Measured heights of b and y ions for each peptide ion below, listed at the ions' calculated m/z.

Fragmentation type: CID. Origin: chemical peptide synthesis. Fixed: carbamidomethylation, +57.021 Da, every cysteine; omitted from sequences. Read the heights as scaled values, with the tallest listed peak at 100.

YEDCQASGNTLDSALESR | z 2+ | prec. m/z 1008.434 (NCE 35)
293.113 [2] b2; 391.194 [17] y3
408.140 [5] b3; 504.278 [20] y4
568.171 [4] b4; 575.315 [15] y5
660.823 [2] y13++; 662.347 [49] y6
696.229 [11] b5; 724.852 [2] y14++
767.266 [25] b6; 777.374 [58] y7
804.868 [7] y15++; 854.299 [12] b7
862.381 [14] y16++; 890.458 [30] y8
911.320 [6] b8; 926.903 [4] y17++
991.505 [41] y9; 1025.363 [6] b9
1105.548 [20] y10; 1126.411 [8] b10
1162.570 [69] y11; 1239.495 [9] b11
1249.602 [100] y12; 1320.639 [54] y13
1354.522 [23] b12; 1441.554 [5] b13
1448.698 [10] y14; 1512.591 [7] b14
1608.728 [9] y15; 1625.675 [8] b15
1723.755 [2] y16; 1754.717 [8] b16
1841.749 [2] b17

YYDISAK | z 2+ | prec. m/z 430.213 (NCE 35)
147.113 [1] y1; 218.150 [1] y2
305.182 [6] y3; 327.134 [27] b2
418.266 [10] y4; 442.161 [6] b3
533.293 [100] y5; 696.356 [17] y6

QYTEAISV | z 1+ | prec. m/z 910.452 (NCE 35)
292.129 [1] b2; 393.177 [2] b3
518.282 [2] y5; 522.219 [5] b4
593.257 [26] b5; 619.330 [5] y6
706.341 [100] b6; 793.373 [36] b7

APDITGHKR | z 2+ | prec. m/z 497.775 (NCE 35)
169.097 [3] b2; 175.119 [19] y1
284.124 [24] b3; 299.675 [7] y5++
303.214 [7] y2; 356.217 [21] y6++
397.208 [9] b4; 410.719 [4] b8++
413.730 [41] y7++; 440.273 [16] y3
462.257 [100] y8++; 497.294 [1] y4
555.277 [4] b6; 598.342 [47] y5
692.336 [4] b7; 711.426 [22] y6
820.431 [18] b8; 826.453 [18] y7